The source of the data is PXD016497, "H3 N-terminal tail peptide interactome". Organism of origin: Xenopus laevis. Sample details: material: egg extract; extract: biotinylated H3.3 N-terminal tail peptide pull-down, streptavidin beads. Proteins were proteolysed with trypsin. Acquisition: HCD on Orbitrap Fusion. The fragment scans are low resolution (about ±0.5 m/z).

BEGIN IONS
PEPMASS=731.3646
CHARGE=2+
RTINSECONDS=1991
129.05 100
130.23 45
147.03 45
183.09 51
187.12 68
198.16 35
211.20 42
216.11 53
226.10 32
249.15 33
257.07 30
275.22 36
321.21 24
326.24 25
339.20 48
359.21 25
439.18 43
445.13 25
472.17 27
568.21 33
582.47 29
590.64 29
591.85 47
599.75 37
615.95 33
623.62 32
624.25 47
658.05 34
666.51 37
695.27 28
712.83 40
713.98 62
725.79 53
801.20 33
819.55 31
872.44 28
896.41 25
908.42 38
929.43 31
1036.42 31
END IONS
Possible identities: {"SQPLQAMNM(+15.99)GLQK": "toss-up", "SQPLQAM(+15.99)NMGLQK": "toss-up"}
These differ only in where the modification sits.
Labelled peaks, assuming the first: y1-H2O (129.05), b2 (216.11), y1 (147.03), y8 (908.42), y2 (275.22), b2-H2O (198.16), y9 (1036.42), y2-H2O (257.07), y4 (445.13)